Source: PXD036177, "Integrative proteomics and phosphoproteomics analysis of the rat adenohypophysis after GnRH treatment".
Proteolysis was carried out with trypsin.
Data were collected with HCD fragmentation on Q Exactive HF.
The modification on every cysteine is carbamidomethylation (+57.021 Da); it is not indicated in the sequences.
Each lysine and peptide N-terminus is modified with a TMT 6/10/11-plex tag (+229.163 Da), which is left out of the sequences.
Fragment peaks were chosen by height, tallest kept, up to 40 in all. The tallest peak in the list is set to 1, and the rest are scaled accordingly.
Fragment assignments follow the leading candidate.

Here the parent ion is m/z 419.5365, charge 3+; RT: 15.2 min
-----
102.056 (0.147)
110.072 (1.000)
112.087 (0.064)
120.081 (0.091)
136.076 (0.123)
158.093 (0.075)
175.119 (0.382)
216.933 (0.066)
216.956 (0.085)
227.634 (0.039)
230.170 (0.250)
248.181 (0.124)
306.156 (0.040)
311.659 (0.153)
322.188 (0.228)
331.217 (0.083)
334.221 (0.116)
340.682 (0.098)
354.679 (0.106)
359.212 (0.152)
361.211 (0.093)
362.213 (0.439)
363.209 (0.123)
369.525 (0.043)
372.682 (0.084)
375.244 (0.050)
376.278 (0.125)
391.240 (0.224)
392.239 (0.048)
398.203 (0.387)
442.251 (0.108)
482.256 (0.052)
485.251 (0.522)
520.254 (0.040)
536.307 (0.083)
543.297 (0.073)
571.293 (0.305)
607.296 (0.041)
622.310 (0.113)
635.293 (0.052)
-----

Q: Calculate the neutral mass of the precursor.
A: The m/z less the proton mass (1.00728), all multiplied by 3, is 1255.588 Da.

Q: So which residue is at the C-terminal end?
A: Arginine, symbol R.

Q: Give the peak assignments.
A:
102.056: Imm-E
110.072: Imm-H
112.087: Imm-R-NH3
120.081: Imm-F
136.076: Imm-Y
158.093: y1-NH3
175.119: y1
230.170: intact tag
311.659: y4²⁺
322.188: y2
331.217: a1
359.212: b1
398.203: p-CH4SO³⁺
442.251: b2-CH4SO
485.251: y3
571.293: b3-CH4SO
607.296: a3
622.310: y4
635.293: b3

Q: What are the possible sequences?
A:
* EM[Oxidation]EHYFR (confidence 0.99)

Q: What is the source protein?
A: Phosphoacetylglucosamine mutase (Pgm3, A6I1U8), residues 223 to 229.